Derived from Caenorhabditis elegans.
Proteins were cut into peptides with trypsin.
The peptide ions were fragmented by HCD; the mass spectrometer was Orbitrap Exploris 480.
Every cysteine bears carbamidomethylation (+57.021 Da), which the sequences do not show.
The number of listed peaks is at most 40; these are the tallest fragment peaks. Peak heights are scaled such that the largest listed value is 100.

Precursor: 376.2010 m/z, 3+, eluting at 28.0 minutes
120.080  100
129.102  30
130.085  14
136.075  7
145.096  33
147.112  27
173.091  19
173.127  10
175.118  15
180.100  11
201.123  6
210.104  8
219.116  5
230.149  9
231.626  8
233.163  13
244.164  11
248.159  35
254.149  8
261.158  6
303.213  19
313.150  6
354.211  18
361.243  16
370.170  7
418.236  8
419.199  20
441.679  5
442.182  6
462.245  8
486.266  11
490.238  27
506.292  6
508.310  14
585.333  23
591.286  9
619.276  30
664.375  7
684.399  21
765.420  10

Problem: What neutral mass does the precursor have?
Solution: From (m/z − 1.00728) × 3 we get 1125.581 Da.

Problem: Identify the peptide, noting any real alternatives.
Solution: FRDAEFLTK 99%

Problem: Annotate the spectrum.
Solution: 120.080: imm(F), 129.102: y1-18, 130.085: y1-17, 147.112: y1, 210.104: b3^2, 230.149: y2-18, 233.163: internal FL-28, 248.159: y2, 261.158: internal FL, 361.243: y3, 419.199: b3, 462.245: a4, 490.238: b4, 508.310: y4, 591.286: a5, 619.276: b5